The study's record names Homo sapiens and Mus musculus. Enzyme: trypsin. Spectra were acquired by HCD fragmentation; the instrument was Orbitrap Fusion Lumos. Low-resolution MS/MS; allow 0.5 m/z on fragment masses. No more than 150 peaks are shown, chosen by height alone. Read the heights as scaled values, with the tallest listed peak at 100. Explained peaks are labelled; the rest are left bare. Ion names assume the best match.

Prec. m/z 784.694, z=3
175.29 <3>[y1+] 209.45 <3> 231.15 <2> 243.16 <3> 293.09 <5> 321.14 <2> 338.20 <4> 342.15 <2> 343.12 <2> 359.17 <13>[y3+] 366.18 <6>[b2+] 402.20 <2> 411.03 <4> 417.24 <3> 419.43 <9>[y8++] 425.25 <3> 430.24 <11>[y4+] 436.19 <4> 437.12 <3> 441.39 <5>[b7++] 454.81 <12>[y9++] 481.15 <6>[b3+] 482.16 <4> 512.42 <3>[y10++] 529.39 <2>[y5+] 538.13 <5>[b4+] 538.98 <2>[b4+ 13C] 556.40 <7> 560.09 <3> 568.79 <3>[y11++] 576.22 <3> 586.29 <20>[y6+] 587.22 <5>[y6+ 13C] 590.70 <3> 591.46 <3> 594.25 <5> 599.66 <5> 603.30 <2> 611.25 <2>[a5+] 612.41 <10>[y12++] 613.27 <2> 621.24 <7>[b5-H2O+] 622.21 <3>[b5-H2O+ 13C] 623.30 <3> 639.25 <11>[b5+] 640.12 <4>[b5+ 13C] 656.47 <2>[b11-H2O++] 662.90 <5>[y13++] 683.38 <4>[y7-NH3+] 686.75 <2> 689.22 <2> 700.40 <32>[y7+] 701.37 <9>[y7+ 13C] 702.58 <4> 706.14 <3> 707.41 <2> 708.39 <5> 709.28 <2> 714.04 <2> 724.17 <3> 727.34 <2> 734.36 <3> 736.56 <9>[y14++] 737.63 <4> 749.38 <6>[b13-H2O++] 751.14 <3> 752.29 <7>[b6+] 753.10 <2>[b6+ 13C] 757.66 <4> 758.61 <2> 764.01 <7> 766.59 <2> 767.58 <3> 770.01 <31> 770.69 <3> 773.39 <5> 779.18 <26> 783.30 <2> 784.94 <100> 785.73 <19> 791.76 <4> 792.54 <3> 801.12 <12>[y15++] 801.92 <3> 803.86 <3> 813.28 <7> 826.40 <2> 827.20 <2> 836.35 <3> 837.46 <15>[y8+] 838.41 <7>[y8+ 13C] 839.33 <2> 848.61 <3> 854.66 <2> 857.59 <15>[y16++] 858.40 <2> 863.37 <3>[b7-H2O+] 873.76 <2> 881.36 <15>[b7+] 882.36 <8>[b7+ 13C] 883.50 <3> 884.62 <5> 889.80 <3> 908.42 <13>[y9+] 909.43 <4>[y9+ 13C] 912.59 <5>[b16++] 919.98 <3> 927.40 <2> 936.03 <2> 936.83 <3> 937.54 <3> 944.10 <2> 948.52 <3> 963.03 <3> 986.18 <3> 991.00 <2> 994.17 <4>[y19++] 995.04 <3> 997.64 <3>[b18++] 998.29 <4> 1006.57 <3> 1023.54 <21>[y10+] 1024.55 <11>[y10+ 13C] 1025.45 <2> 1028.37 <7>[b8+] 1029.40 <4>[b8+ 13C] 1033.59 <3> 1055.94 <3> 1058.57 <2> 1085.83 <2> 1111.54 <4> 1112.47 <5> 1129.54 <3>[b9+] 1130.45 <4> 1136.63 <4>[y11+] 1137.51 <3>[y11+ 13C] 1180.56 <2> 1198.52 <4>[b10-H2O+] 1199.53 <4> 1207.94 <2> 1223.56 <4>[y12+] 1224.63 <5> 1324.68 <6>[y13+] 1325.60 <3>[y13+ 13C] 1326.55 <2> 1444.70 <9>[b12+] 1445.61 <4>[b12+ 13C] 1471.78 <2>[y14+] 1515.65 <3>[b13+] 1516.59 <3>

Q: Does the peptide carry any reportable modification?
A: Yes. Reportable: N-ethylmaleimide on C1.

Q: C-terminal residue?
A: R, that is, arginine.

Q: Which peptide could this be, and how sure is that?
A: C(+125.05)HDGTIEFTSIDAHNGVAPSR
Assignment confidence: confident
Other possibilities: none found

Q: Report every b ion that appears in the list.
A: b2, b3, b4, b5, b6, b7, b8, b9, b12, b13, b16 and b18.

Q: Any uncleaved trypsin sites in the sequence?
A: Missed sites: 0.

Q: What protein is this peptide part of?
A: Serine/threonine-protein kinase VRK1 (VRK1, Q99986, Homo sapiens), residues 220 to 240.

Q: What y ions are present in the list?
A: y1, y3, y4, y5, y6, y7, y8, y9, y10, y11, y12, y13, y14, y15, y16 and y19.